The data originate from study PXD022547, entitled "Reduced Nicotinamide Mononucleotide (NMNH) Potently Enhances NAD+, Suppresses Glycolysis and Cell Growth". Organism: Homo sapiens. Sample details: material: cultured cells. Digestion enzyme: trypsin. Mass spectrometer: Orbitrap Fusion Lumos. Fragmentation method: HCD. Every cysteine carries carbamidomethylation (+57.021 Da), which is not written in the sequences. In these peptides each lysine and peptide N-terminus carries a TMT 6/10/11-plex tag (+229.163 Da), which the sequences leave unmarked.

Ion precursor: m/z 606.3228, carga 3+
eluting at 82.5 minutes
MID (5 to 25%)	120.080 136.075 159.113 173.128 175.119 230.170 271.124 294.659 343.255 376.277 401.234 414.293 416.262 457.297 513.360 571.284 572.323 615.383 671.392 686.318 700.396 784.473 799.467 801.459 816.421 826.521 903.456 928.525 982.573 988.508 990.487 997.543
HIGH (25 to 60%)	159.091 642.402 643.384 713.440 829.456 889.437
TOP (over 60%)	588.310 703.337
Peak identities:
175.119 → y1
588.310 → y5
294.659 → y5++
703.337 → y6
889.437 → y8
988.508 → y9
343.255 → b1
457.297 → b2
829.456 → b4
928.525 → b5
571.284 → y5-NH3
997.543 → b6-H2O
615.383 → a3
801.459 → a4
159.091 → immonium W
230.170 → whole tag
Possible peptides: {"LNWWVSVDPTSQR": 0.99}
Chemical formula: C80[13C]4H126N21[15N]O23
Calculated mass: 1815.9471 Da
Bond coverage: 7 of 12
Order not shown by the fragments: S6-V7, P9-Q12
Probably co-isolated: LAVEALSSLDGDLAGR (3+, m/z 606.01): b2 414.293, y4 416.262, b3 513.360, b4 642.402, b5 713.440, y8 816.421, b6 826.521, y9 903.456, y10 990.487